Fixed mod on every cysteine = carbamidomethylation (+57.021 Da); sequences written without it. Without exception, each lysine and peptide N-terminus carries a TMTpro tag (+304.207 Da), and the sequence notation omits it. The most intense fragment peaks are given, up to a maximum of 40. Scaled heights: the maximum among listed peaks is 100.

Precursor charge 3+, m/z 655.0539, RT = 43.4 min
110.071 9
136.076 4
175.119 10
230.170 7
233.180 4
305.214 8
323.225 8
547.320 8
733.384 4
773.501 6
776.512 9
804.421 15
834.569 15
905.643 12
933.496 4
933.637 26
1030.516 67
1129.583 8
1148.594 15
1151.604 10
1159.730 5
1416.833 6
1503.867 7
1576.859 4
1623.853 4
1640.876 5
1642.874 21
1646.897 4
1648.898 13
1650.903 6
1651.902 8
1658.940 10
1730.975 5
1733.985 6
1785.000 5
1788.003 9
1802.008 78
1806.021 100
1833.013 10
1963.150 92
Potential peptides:
1. PKVPEAGESLATR (99%)
Modifications: only the fixed ones; Formula: C74[13C]14H149N19[15N]4O26; Calculated mass: 1962.1395 Da; Precursor error: +0.2 ppm; Matched intensity: 44%; Bond coverage: 7 of 12; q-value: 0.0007; Cleavage: one end was not made by the enzyme
Explained peaks:
prec	1963.150
y10	1030.516
b3	933.637
b2	834.569
y8	804.421
a3	905.643
y1	175.119
tag ion	305.214
y11	1129.583
y5	547.320
b9	1503.867
b8	1416.833
b5	1159.730
y7	733.384

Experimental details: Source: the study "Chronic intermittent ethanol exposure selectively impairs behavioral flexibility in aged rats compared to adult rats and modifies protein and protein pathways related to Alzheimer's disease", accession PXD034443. Derived from Rattus norvegicus. Experimental condition: material: hippocampus; time: aged (70 weeks old at start); tmt mix: ethanol gavage and water gavage rats; fraction: 17. Proteins were proteolysed with trypsin. The peptides were measured on Q Exactive HF.